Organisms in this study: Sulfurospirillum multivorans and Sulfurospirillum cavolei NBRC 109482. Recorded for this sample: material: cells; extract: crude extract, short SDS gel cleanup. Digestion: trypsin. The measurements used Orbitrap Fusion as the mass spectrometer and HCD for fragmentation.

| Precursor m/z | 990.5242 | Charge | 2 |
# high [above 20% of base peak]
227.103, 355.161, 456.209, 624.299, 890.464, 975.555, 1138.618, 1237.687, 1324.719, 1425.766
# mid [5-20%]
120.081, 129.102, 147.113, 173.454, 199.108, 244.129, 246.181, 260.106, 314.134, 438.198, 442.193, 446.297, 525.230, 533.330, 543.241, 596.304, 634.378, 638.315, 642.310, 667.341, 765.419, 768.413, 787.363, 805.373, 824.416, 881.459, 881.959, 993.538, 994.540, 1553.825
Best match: LSPEQTSVYPLMTSSLVK (secure, 99%)
Modified residues: none
Share of listed intensity explained: 81%
Backbone bonds with an ion: 13 of 17
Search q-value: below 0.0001
Measured neutral mass: 1979.034 Da
Residues whose order the peaks leave open: L1-S2, P3-E4, P10-L11, S15-L16
Assigned peaks:
975.555 → y9
1138.618 → y10
355.161 → int. PEQ
1324.719 → y12
227.103 → int. PE
1425.766 → y13
890.464 → y16++
1237.687 → y11
456.209 → int. PEQT
881.959 → y16-NH3++
881.459 → y16-H2O++
634.378 → y6
543.241 → int. PEQTS
199.108 → int. PE-CO
533.330 → y5
642.310 → int. PEQTSV
765.419 → y7
768.413 → y14-H2O++
1553.825 → y14
147.113 → y1
824.416 → b8-H2O
446.297 → y4
442.193 → int. SPEQ
129.102 → y1-H2O
314.134 → int. SPE
246.181 → y2
638.315 → b6-H2O